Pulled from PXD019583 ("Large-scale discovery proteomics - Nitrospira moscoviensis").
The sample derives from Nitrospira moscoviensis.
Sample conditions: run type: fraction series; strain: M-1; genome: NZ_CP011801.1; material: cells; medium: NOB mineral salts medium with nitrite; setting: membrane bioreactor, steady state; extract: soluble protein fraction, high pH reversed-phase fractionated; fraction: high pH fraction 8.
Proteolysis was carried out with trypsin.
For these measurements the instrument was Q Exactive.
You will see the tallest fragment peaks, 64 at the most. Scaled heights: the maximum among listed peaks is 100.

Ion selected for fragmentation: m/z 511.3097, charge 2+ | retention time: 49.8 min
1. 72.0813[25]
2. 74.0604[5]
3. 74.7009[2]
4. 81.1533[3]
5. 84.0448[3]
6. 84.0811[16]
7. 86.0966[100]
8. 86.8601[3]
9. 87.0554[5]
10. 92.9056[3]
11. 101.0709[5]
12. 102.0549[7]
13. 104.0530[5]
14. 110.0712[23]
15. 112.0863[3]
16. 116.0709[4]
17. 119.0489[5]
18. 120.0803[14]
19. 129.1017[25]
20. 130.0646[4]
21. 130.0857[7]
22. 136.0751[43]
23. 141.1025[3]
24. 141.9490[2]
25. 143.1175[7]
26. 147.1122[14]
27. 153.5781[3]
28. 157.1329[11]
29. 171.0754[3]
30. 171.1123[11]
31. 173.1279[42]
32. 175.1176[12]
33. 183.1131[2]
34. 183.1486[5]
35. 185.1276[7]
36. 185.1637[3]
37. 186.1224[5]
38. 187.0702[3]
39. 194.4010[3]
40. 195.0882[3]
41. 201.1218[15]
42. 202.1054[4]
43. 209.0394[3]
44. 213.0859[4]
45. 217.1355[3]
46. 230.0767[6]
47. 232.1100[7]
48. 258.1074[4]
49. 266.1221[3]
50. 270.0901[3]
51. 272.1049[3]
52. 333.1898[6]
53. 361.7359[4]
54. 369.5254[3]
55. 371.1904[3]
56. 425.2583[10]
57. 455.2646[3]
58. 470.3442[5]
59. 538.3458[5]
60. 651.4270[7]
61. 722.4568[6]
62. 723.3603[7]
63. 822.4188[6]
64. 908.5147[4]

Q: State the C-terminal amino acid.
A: That is arginine (R).

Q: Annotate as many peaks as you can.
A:
175.12  y(1)
425.26  y(3)
538.35  y(4)
651.43  y(5)
722.46  y(6)
361.74  y(6)++
908.51  y(8)
171.11  b(2)
371.19  b(4)
143.12  a(2)
258.11  int(GEA)
84.04  imm(E-H2O)
86.10  imm(L/I)
102.05  imm(E)
110.07  imm(H)
112.09  imm(R-NH3)

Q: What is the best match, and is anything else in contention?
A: LGEALLHLR
Chance of being right: 99%
Next best: none

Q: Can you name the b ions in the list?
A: b2 and b4.

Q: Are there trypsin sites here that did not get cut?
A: Zero.